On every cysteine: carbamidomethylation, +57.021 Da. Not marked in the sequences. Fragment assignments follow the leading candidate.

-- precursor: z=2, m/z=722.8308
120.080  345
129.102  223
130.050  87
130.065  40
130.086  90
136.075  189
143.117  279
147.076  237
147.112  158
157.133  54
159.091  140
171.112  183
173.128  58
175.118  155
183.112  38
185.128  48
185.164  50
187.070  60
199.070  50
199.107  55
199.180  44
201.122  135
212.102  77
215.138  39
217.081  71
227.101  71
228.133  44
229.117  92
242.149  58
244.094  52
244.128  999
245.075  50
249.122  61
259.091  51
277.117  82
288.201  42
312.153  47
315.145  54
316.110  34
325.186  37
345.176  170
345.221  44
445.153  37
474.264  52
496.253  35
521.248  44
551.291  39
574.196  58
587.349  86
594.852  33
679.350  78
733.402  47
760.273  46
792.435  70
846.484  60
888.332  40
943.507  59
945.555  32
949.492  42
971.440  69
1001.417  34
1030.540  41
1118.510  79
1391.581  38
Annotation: y1 +Q at 147.076, y2 +P at 244.128, y3 +T at 345.176, b2 +AD at 187.070, b3 +E at 316.110, b4 +E at 445.153, b5 +E at 574.196, b6 +W at 760.273, b7 +Q at 888.332, b8 +I at 1001.417, y1-17 at 130.050, y2-17 at 227.101, imm(W) at 159.091
Hits:
#1 ADEEEWQIVTPQ (0.99)
Calculated mass: 1443.6518 Da; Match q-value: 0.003; Protein's organism: Mus musculus; Measured neutral mass: 1443.647 Da; Cleavage: one end was not made by the enzyme; Order not fixed by the main ion series: A1-D2

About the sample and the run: This sample is of Mus musculus origin. Conditions of this sample: strain: C57BL/6J; material: quadriceps muscle; extract: multiplexed kinase inhibitor bead enrichment. Proteins were subjected to digestion with trypsin. Mass spectrometer: Q Exactive HF. Fragmentation method: HCD.